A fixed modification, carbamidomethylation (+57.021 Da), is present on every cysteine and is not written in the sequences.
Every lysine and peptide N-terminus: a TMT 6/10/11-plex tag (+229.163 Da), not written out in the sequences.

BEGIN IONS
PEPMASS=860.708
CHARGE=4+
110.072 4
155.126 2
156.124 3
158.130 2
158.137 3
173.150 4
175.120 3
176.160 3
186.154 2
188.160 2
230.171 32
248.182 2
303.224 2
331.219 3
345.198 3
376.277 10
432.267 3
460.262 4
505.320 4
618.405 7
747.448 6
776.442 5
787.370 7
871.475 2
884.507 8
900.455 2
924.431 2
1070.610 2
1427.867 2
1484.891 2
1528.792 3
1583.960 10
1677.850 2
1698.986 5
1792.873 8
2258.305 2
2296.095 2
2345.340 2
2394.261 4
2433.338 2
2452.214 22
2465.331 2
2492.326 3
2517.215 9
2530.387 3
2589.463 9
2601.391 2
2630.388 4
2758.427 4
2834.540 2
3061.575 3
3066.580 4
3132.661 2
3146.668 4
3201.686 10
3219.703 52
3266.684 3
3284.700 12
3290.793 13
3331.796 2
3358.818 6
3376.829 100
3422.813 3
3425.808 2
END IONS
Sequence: TEM[Oxidation]EDLMSSKDDVGKSVHELEK [0.75]; TEMEDLM[Oxidation]SSKDDVGKSVHELEK [0.25]
The fragments leave the site open.
From protein: Myosin-9 (MYH9, P35579); Location: 1504-1525; Protein's organism: Homo sapiens; Precursor neutral mass: 3438.803 Da
Identified fragments, assuming the first:
230.171 cleaved tag
1583.960 y10
376.277 y1
2589.463 y17
884.507 y5
1792.873 b12-CH4SO
618.405 y3
787.370 b5-CH4SO
747.448 y4
1698.986 y11
505.320 y2
2758.427 b19-CH4SO
460.262 b2
110.072 H immonium
432.267 a2
2492.326 b17-CH4SO
331.219 b1
2258.305 y14
1484.891 y9
1677.850 b11-CH4SO
2345.340 y15
1070.610 y7
1427.867 y8
303.224 a1
900.455 b6-CH4SO

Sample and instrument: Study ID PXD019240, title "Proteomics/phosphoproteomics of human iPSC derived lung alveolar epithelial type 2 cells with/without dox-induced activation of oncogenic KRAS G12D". organism=Homo sapiens. Conditions of this sample: strain: iPSC line with NKX2-1 GFP and SFTPC tdTomato reporters; material: iPSC-derived alveolar epithelial type 2 cells; genotype: doxycycline-inducible KRAS G12D in AAVS1; extract: whole proteome; tmt mix: doxycycline vs vehicle. The peptides result from digestion with trypsin. Instrument: Q Exactive HF-X. Where isotope peaks gave a fragment's charge, it was converted to its singly charged m/z.